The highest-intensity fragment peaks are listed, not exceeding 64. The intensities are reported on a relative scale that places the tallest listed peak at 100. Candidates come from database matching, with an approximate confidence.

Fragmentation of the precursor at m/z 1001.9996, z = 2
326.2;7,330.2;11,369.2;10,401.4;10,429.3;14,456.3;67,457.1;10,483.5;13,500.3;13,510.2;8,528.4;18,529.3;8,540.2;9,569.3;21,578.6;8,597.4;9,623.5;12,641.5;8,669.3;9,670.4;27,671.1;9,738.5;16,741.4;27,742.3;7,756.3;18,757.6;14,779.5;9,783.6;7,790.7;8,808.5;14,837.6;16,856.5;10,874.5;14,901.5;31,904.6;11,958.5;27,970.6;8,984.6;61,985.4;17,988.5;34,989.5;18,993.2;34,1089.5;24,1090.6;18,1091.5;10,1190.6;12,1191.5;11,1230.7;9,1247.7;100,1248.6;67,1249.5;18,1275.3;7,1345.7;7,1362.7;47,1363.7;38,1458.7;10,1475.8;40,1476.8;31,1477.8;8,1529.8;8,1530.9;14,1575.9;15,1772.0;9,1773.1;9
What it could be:
1) LTDVVLDGTTSC(cam)ATISHGR, firm
Elemental formula: C82H139N25O31S
Calculated monoisotopic mass: 2001.9790 Da
Share of listed intensity explained: 72%
Cleavages seen: 15 of 18
Source protein: UDP-N-acetylmuramate--L-alanine ligase (murC, U1GH24)
Residues: 258-276
Order not fixed by the main ion series: L1-D3, G18-R19
Annotation:
b3: 330.2
y3: 369.2
b4: 429.3
y4: 456.3
y4 13C: 457.1
a5: 500.3
b5-H2O: 510.2
b5: 528.4
b5 13C: 529.3
y5: 569.3
b6-H2O: 623.5
b6: 641.5
y6: 670.4
y14^2+ or b7-H2O: 738.5
y7: 741.4
y7 13C: 742.3
b7: 756.3
y16^2+: 837.6
y8: 901.5
y9-H2O: 970.6
y9: 988.5
y9 13C: 989.5
precursor-H2O^2+: 993.2
y10: 1089.5
y10 13C: 1090.6
y11: 1190.6
y11 13C: 1191.5
y12: 1247.7
y12 13C: 1248.6
y13-NH3: 1345.7
y13: 1362.7
y13 13C: 1363.7
y14-NH3: 1458.7
y14: 1475.8
y14 13C: 1476.8
b15-H2O: 1529.8
b17: 1772.0
b17 13C: 1773.1

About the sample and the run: Species of origin: Cutibacterium granulosum DSM 20700. Digested with trypsin. Fragmentation was carried out by CID, with Orbitrap Fusion Lumos as the instrument. Expect fragment mass errors of up to 0.5 m/z.